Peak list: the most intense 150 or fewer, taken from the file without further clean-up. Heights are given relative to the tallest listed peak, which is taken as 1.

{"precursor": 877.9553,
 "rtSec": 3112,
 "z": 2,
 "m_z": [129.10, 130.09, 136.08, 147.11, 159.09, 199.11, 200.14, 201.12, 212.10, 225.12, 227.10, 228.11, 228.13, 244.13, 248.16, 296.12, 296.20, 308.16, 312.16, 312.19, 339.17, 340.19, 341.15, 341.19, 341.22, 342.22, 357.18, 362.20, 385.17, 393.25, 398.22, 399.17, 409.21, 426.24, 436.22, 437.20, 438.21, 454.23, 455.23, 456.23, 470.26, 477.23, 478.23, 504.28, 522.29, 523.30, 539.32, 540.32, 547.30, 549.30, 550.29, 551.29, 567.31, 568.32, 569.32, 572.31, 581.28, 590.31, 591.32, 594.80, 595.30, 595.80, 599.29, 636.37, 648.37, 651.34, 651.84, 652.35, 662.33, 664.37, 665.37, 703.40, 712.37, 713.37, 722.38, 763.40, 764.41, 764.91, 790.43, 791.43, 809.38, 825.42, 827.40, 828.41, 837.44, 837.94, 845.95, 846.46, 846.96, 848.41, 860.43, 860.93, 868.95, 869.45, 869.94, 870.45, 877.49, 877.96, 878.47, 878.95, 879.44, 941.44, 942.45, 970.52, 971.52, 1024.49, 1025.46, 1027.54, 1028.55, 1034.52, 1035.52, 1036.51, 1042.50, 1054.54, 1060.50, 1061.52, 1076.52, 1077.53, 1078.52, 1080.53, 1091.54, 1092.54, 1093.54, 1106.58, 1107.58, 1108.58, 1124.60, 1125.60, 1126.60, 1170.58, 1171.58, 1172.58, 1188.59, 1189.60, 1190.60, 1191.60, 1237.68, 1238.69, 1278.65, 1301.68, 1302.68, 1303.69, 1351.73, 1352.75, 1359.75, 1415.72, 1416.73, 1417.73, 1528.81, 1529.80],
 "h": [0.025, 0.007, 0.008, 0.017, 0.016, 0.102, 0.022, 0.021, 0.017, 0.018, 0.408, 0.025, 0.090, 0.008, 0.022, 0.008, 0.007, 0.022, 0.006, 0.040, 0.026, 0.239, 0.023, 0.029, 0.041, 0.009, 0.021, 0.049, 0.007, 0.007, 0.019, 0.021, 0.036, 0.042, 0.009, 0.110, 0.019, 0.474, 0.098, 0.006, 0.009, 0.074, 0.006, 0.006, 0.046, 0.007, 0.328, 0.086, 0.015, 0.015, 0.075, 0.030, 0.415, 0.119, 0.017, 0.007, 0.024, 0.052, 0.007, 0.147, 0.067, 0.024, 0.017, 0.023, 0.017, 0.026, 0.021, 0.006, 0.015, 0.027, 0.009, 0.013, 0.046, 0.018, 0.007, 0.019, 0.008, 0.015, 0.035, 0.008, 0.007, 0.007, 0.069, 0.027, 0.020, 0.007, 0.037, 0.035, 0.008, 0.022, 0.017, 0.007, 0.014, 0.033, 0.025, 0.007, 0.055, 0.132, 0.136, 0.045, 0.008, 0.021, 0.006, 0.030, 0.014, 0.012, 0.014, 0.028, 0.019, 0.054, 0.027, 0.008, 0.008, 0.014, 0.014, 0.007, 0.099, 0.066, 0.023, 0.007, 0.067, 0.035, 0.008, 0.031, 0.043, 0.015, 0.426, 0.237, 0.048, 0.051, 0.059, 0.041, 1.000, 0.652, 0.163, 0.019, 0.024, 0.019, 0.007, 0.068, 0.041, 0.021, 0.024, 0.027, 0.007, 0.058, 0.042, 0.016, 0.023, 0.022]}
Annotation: y11 at 1188.59, y11 isotope at 1189.60, b4 at 454.23, y11-CH4SO at 1124.60, b5 at 567.31, b2 at 227.10, a5 at 539.32, b3 at 340.19, y11-CH4SO isotope at 1125.60, y11 2nd isotope at 1190.60, y11++ at 594.80, precursor++ at 877.96, b5 isotope at 568.32, b4-NH3 at 437.20, a2 at 199.11, b4 isotope at 455.23, internal IN at 228.13, a5 isotope at 540.32, b5-NH3 at 550.29, y4 at 477.23, y12 at 1301.68, y11++ isotope at 595.30, y10 at 1091.54, y11-NH3 at 1171.58, y13 at 1415.72, y9 at 1034.52, y5 at 590.31, y11-H2O at 1170.58, y3 at 362.20, y11-CH4SO 2nd isotope at 1126.60, a4 at 426.24, y13 isotope at 1416.73, y12 isotope at 1302.68, y11-NH3 isotope at 1172.58, a3 at 312.19, precursor-CH4SO++ at 845.95, y7 at 790.43, y10 isotope at 1092.54, precursor-CH4SO++ isotope at 846.46, precursor-NH3++ at 869.45, y9-CH4SO at 970.52, b5-NH3 isotope at 551.29, b3 isotope at 341.19, y10-CH4SO at 1027.54, y9 isotope at 1035.52, b6 at 664.37, y12++ at 651.34, internal EIN-H2O at 339.17, b2 isotope at 228.11, precursor-NH3++ isotope at 869.94, y1-H2O at 129.10, y12-CH4SO at 1237.68, y13-CH4SO at 1351.73, y11++ 2nd isotope at 595.80, a6 at 636.37, y14 at 1528.81, y2 at 248.16, internal IN-CO at 200.14, y14 isotope at 1529.80, y12++ isotope at 651.84, internal SL at 201.12, internal EIN at 357.18, internal PGPM[Oxidation] at 399.17, y12 2nd isotope at 1303.69, y12-CH4SO isotope at 1238.69, y10-CH4SO isotope at 1028.55, b4-NH3 isotope at 438.21, y11 3rd isotope at 1191.60, internal PGPM[Oxidation]SL at 599.29, y1 at 147.11, b5 2nd isotope at 569.32, y13 2nd isotope at 1417.73, b5-H2O at 549.30, y14++ at 764.91, y9-CH4SO isotope at 971.52, precursor-H2O++ at 868.95, y6 at 703.40, b4-H2O at 436.22, internal EINL at 470.26, b6 isotope at 665.37, y10 2nd isotope at 1093.54, y7 isotope at 791.43, precursor-CH4SO++ 2nd isotope at 846.96, precursor-NH3++ 2nd isotope at 870.45, y1-NH3 at 130.09, y5 isotope at 591.32, y5-H2O at 572.31, y4 isotope at 478.23, b4 2nd isotope at 456.23, y12++ 2nd isotope at 652.35
Candidate: PEINLPGPM[Oxidation]SLIDNTK - 99%
Elemental formula: C76H127N19O26S
Mass error: +2.3 ppm
Matched intensity: 84%
Bonds covered: 13 of 15
Source protein: Guanylate-binding protein 2 (GBP2, P32456)
Protein positions: 3-18
Taxon: Homo sapiens
Observed mass: 1753.896 Da
Order not fixed by the main ion series: P1-E2, P8-M9

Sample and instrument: The sample comes from Homo sapiens. The experiment used HCD for fragmentation.